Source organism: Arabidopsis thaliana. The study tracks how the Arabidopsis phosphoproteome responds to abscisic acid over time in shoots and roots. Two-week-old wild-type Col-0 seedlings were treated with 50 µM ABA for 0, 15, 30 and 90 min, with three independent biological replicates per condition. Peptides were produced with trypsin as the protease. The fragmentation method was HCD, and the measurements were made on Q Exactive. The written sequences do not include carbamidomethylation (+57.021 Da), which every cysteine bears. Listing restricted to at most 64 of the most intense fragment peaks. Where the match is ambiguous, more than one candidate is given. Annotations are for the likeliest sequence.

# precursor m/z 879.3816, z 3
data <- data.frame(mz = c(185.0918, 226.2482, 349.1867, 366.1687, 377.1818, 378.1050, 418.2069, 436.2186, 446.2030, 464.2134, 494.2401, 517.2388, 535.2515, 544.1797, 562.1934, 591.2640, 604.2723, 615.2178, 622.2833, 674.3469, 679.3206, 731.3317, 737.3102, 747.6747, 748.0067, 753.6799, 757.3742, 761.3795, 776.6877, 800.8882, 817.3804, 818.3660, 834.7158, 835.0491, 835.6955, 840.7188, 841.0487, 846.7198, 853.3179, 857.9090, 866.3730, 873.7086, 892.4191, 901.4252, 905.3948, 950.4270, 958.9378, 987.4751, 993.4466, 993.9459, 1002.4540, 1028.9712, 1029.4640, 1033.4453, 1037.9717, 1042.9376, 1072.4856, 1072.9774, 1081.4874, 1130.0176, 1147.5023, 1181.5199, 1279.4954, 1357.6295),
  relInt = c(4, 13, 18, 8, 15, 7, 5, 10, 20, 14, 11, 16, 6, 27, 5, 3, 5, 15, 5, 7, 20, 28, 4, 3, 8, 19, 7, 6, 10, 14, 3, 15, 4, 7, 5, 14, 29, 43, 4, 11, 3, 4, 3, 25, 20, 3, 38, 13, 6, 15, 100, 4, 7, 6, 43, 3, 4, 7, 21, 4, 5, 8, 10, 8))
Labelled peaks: 1002.4540 y18++, 846.7198 p-H3PO4+++, 1037.9717 y19++, 958.9378 y17++, 731.3317 y6, 544.1797 b5-H2O, 901.4252 y16++, 1081.4874 y20++, 905.3948 y8, 679.3206 y12++, 753.6799 y21+++, 377.1818 b4-H3PO4, 818.3660 y7, 993.9459 y18-NH3++, 615.2178 b6-H2O, 464.2134 b5-H3PO4, 800.8882 y14++, 857.9090 y15++, 1279.4954 b12, 1357.6295 y12, 366.1687 y6++, 1181.5199 b12-H3PO4, 757.3742 y13++, 1029.4640 y19-NH3++, 1072.9774 y20-NH3++, 378.1050 b3, 535.2515 b6-H3PO4, 993.4466 y18-H2O++, 1033.4453 y9, 1147.5023 y10, 562.1934 b5, 418.2069 y3, 622.2833 b7-H3PO4, 1072.4856 y20-H2O++, 737.3102 b8-H3PO4, 1028.9712 y19-H2O++, 873.7086 p-NH3+++, 185.0918 internal PS, 1130.0176 y21++, 950.4270 y17-NH3++, 866.3730 b16++, 591.2640 b12-H3PO4++, 892.4191 y16-H2O++, 817.3804 b16-H3PO4++
Putative peptide: (-17.03)-QVS(+79.97)PSASDSNSRPLNQSSPSEQDR [secure]
Mods: cyclisation to pyroglutamate on the N-terminus and phosphorylation on S3; Elemental formula: C101H163N34O47P; Organism: Arabidopsis thaliana